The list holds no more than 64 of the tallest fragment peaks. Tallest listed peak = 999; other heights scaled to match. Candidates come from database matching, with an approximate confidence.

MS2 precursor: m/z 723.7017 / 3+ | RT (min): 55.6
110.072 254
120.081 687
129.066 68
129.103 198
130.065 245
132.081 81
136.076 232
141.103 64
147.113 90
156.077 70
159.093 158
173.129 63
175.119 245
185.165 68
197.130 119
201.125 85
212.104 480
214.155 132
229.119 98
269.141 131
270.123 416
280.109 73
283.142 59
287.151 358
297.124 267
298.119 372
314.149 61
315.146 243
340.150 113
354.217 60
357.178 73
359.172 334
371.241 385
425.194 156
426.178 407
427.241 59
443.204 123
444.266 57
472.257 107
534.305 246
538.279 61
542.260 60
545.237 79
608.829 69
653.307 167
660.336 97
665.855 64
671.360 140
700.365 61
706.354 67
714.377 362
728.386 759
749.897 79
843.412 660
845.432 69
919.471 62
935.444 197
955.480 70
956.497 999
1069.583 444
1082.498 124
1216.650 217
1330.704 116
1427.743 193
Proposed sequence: QWQIDAPNFIIDGHYPVR
Reliability: very high, 99%
Calculated monoisotopic mass: 2168.0803 Da | Share of listed intensity explained: 79% | Backbone bonds with an ion: 14 of 17 | Order taken from the database: Q1-W2, I4-D5, P16-V17
Fragment assignments: [(956.497, "y8"), (728.386, "y6"), (120.081, "immonium F"), (843.412, "y7"), (212.104, "PN internal"), (1069.583, "y9"), (426.178, "b3-NH3"), (371.241, "y3"), (298.119, "b2-NH3"), (714.377, "y12 2+"), (287.151, "a2"), (359.172, "PNF internal"), (110.072, "immonium H"), (534.305, "y4"), (175.119, "y1"), (315.146, "b2"), (136.076, "immonium Y"), (1216.650, "y10"), (935.444, "b8-H2O"), (1427.743, "y12"), (653.307, "b5-H2O"), (159.093, "immonium W"), (425.194, "b3-H2O"), (671.360, "y5"), (1082.498, "b9-H2O"), (443.204, "b3"), (197.130, "PV internal"), (1330.704, "y11"), (472.257, "PNFI internal"), (229.119, "ID internal"), (201.125, "ID-CO internal"), (749.897, "y13 2+"), (357.178, "QID internal"), (608.829, "y10 2+"), (665.855, "y11 2+"), (919.471, "y16-NH3 2+"), (538.279, "b4-H2O"), (700.365, "PNFIID internal"), (354.217, "y3-NH3"), (283.142, "APN internal")]

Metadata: Digestion enzyme: trypsin. Note that fragmentation was by HCD.